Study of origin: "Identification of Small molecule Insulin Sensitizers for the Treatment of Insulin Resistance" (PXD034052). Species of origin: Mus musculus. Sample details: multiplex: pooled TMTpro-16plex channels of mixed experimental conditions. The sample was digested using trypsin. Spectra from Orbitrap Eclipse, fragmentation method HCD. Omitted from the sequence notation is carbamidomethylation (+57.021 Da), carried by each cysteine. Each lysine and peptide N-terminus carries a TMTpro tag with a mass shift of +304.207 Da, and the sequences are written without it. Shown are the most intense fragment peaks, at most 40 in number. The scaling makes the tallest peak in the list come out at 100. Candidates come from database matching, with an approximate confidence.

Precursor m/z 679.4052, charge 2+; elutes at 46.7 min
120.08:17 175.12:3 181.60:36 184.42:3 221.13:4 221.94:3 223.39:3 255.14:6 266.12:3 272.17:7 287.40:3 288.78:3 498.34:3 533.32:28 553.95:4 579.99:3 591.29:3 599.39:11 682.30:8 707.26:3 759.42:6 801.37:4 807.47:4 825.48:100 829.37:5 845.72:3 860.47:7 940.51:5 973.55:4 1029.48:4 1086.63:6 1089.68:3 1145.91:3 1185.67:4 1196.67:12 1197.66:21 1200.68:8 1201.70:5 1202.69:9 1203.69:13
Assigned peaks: {"175.12": "y(1)", "272.17": "y(2)", "498.34": "y(4)", "599.39": "y(5)", "825.48": "y(7)", "940.51": "y(8)", "533.32": "b(2)", "759.42": "b(4)", "860.47": "b(5)", "973.55": "b(6)", "1086.63": "b(7)", "255.14": "y(2)-NH3", "807.47": "y(7)-H2O"}
Candidate: IDPETLLPR
Assignment confidence: very strong, 99%
Mass error: +1.5 ppm
Explained intensity: 50%
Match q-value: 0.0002
Taxon: Mus musculus
Neutral mass: 1356.796 Da
Peptide ends: one end was not made by the enzyme
Order taken from the database: P3-E4